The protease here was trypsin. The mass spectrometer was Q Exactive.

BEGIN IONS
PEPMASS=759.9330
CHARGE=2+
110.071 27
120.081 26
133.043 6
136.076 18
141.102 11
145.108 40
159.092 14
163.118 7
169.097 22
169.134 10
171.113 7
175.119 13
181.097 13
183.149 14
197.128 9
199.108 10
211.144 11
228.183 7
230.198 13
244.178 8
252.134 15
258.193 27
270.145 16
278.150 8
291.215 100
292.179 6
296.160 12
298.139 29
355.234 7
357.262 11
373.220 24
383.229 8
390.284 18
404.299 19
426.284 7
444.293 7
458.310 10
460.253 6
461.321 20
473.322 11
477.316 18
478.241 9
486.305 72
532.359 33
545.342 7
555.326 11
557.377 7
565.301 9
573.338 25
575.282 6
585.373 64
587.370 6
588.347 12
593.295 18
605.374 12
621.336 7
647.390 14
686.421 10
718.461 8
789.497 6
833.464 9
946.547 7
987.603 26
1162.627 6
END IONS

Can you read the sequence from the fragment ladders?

Precursor: m/z 759.9330; charge: 2+; neutral mass: 1517.851 Da.

y ladder as read from the C-terminus, with water plus a proton (19.018) as the base:
y1 291.215: +272.197 = K(+144.10)
y2 404.299: +113.084 = L/I
y3 461.321: +57.022 = G
y4 532.359: +71.038 = A
y5 647.390: +115.031 = D
y6 833.464: +186.074 = W
y7 946.547: +113.083 = L/I
y9 1162.627: +216.080 = a gap that fits D + T, or E + S (order open)
The whole peptide (MH+) lies 356.23 above the last y ion, matching a gap that this step does not resolve

b series, read from the N-terminus, starting from a proton (1.007):
b1 258.193: +257.186 = L/I with the terminal +144.10
b2 357.262: +99.069 = V
b3 444.293: +87.031 = S
b4 573.338: +129.045 = E
b5 686.421: +113.083 = L/I

With a calculated mass of 1517.870 Da, [iTRAQ4plex]-LVSELWDAGIK[iTRAQ4plex] is the matched peptide. The masses do not tell L from I, so that choice is not read from the ladders.

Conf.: 90%
Interpreted peaks:
cleaved tag 145.108
imm W 159.092
a1+ 230.198
b1+ 258.193
y1+ 291.215
b2+ 357.262
y2+ 404.299
b3-H2O+ 426.284
b3+ 444.293
y3+ 461.321
y4+ 532.359
a4+ 545.342
b4-H2O+ 555.326
b4+ 573.338
y5+ 647.390
b5+ 686.421
y6+ 833.464
y7+ 946.547
y9+ 1162.627